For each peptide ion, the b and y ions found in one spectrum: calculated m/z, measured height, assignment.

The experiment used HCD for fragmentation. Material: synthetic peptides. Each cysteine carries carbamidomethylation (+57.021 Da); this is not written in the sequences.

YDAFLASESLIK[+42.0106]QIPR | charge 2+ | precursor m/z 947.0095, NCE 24
mass=272.172;height=100.00 [y2], mass=279.098;height=5.00 [b2], mass=350.135;height=26.00 [b3], mass=385.256;height=32.01 [y3], mass=497.203;height=10.00 [b4],
mass=513.314;height=38.99 [y4], mass=610.287;height=18.99 [b5], mass=681.324;height=16.00 [b6], mass=683.420;height=54.98 [y5], mass=796.504;height=30.00 [y6],
mass=909.588;height=9.00 [y7], mass=996.620;height=43.99 [y8], mass=1097.515;height=7.00 [b10], mass=1125.663;height=29.00 [y9], mass=1210.599;height=7.00 [b11],
mass=1212.695;height=72.02 [y10], mass=1283.732;height=72.02 [y11], mass=1396.816;height=28.00 [y12]

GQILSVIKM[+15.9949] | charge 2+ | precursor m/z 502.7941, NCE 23
mass=166.053;height=24.00 [y1], mass=186.087;height=87.01 [b2], mass=294.148;height=26.00 [y2], mass=299.171;height=66.99 [b3], mass=353.712;height=1.00 [y6²⁺],
mass=407.232;height=21.00 [y3], mass=410.254;height=9.00 [y7²⁺], mass=412.255;height=22.00 [b4], mass=499.287;height=7.00 [b5], mass=506.301;height=18.99 [y4],
mass=593.333;height=93.02 [y5], mass=598.356;height=7.00 [b6], mass=706.417;height=100.00 [y6], mass=711.440;height=11.00 [b7], mass=819.501;height=58.98 [y7],
mass=839.535;height=3.00 [b8]

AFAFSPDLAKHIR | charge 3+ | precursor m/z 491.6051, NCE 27
mass=175.119;height=5.00 [y1], mass=219.113;height=37.99 [b2], mass=288.203;height=1.00 [y2], mass=290.150;height=7.00 [b3], mass=369.243;height=2.00 [y6²⁺],
mass=425.262;height=5.00 [y3], mass=426.756;height=2.00 [y7²⁺], mass=475.283;height=37.99 [y8²⁺], mass=518.799;height=46.00 [y9²⁺], mass=553.357;height=4.00 [y4],
mass=592.333;height=46.00 [y10²⁺], mass=624.394;height=5.00 [y5], mass=627.851;height=100.00 [y11²⁺], mass=701.385;height=5.00 [y12²⁺], mass=737.478;height=3.00 [y6],
mass=852.505;height=1.00 [y7], mass=949.558;height=11.00 [y8], mass=1036.590;height=4.00 [y9]

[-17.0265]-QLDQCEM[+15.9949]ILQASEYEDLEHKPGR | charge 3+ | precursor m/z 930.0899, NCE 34
mass=175.119;height=20.00 [y1], mass=225.123;height=18.01 [b2], mass=232.140;height=5.00 [y2], mass=297.677;height=5.00 [y5²⁺], mass=329.193;height=100.00 [y3],
mass=340.150;height=27.00 [b3], mass=457.288;height=32.01 [y4], mass=468.209;height=24.00 [b4], mass=476.254;height=6.00 [y8²⁺], mass=540.775;height=3.00 [y9²⁺],
mass=594.347;height=32.01 [y5], mass=622.307;height=11.00 [y10²⁺], mass=628.240;height=15.00 [b5], mass=686.828;height=4.00 [y11²⁺], mass=723.390;height=14.00 [y6],
mass=730.344;height=10.00 [y12²⁺], mass=757.282;height=6.00 [b6], mass=765.863;height=10.00 [y13²⁺], mass=829.892;height=7.00 [y14²⁺], mass=836.474;height=24.00 [y7],
mass=886.434;height=15.00 [y15²⁺], mass=904.318;height=6.00 [b7], mass=942.976;height=5.00 [y16²⁺], mass=951.501;height=17.00 [y8], mass=1080.543;height=16.00 [y9],
mass=1243.607;height=16.00 [y10], mass=1372.649;height=7.00 [y11], mass=1459.681;height=16.00 [y12], mass=1530.718;height=18.01 [y13], mass=1658.777;height=5.00 [y14],
mass=1771.861;height=4.00 [y15]

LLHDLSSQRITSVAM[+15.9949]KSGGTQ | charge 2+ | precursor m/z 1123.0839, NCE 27
mass=147.076;height=7.32 [y1], mass=364.234;height=43.90 [b3], mass=449.199;height=26.83 [y5], mass=479.261;height=70.75 [b4], mass=577.294;height=46.34 [y6],
mass=592.345;height=39.01 [b5], mass=679.377;height=17.08 [b6], mass=724.329;height=24.39 [y7], mass=761.423;height=9.75 [b14²⁺], mass=795.367;height=68.31 [y8],
mass=834.941;height=21.95 [b15²⁺], mass=883.957;height=26.83 [y17²⁺], mass=894.435;height=24.39 [y9], mass=898.988;height=43.90 [b16²⁺], mass=941.470;height=9.75 [y18²⁺],
mass=942.504;height=73.19 [b17²⁺], mass=971.015;height=21.95 [b18²⁺], mass=981.467;height=26.83 [y10], mass=999.525;height=9.75 [b19²⁺], mass=1010.000;height=70.75 [y19²⁺],
mass=1050.049;height=58.54 [b20²⁺], mass=1050.569;height=100.00 [b9], mass=1066.542;height=12.19 [y20²⁺], mass=1163.653;height=31.71 [b10], mass=1195.599;height=12.19 [y12],
mass=1264.701;height=34.16 [b11], mass=1351.733;height=19.51 [b12], mass=1450.801;height=82.91 [b13], mass=1521.838;height=39.01 [b14], mass=1566.790;height=9.75 [y15],
mass=1653.823;height=17.08 [y16], mass=1668.874;height=19.51 [b15], mass=1766.906;height=21.95 [y17], mass=1881.933;height=14.64 [y18]

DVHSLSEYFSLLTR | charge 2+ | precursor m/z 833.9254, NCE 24
mass=276.167;height=12.00 [y2], mass=352.162;height=64.99 [b3], mass=389.251;height=11.00 [y3], mass=439.194;height=23.00 [b4], mass=502.335;height=11.00 [y4],
mass=552.278;height=13.00 [b5], mass=589.367;height=10.00 [y5], mass=726.878;height=100.00 [y12²⁺], mass=776.412;height=18.01 [y13²⁺], mass=899.499;height=18.01 [y7],
mass=931.416;height=11.00 [b8], mass=1028.541;height=22.00 [y8], mass=1115.573;height=97.02 [y9], mass=1228.657;height=26.00 [y10], mass=1315.689;height=58.98 [y11]

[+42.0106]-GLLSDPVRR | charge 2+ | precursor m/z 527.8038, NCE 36
mass=175.119;height=12.00 [y1], mass=213.123;height=8.00 [b2], mass=264.174;height=100.00 [y4²⁺], mass=326.207;height=4.00 [b3], mass=365.204;height=2.00 [y6²⁺],
mass=413.239;height=2.00 [b4], mass=421.746;height=3.00 [y7²⁺], mass=478.288;height=1.00 [y8²⁺], mass=527.341;height=9.00 [y4], mass=642.368;height=1.00 [y5],
mass=729.400;height=4.00 [y6], mass=842.484;height=1.00 [y7], mass=880.489;height=4.00 [b8]

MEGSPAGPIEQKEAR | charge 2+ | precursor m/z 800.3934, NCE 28
mass=246.156;height=11.11 [y2], mass=261.090;height=11.11 [b2], mass=318.112;height=3.70 [b3], mass=405.144;height=11.11 [b4], mass=514.280;height=7.41 [y9²⁺],
mass=598.325;height=100.00 [y11²⁺], mass=630.255;height=3.70 [b7], mass=631.352;height=3.70 [y5], mass=641.841;height=11.11 [y12²⁺], mass=670.352;height=25.93 [y13²⁺],
mass=734.873;height=3.70 [y14²⁺], mass=760.395;height=7.41 [y6], mass=970.532;height=22.22 [y8], mass=1027.553;height=22.22 [y9], mass=1098.590;height=7.41 [y10],
mass=1195.643;height=44.43 [y11], mass=1339.696;height=11.11 [y13]

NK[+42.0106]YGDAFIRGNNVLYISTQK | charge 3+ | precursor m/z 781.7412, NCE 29
mass=147.113;height=6.00 [y1], mass=275.171;height=6.00 [y2], mass=285.156;height=81.98 [b2], mass=376.219;height=9.00 [y3], mass=448.219;height=15.00 [b3],
mass=463.251;height=21.00 [y4], mass=576.335;height=11.00 [y5], mass=696.883;height=6.00 [y12²⁺], mass=739.398;height=12.00 [y6], mass=746.371;height=3.00 [b13²⁺],
mass=753.425;height=5.00 [y13²⁺], mass=826.960;height=7.00 [y14²⁺], mass=852.483;height=12.00 [y7], mass=862.478;height=22.00 [y15²⁺], mass=884.444;height=2.00 [b15²⁺],
mass=919.992;height=8.00 [y16²⁺], mass=948.502;height=62.01 [y17²⁺], mass=951.551;height=1.00 [y8], mass=1030.034;height=100.00 [y18²⁺], mass=1035.026;height=15.00 [b18²⁺],
mass=1236.658;height=2.00 [y11]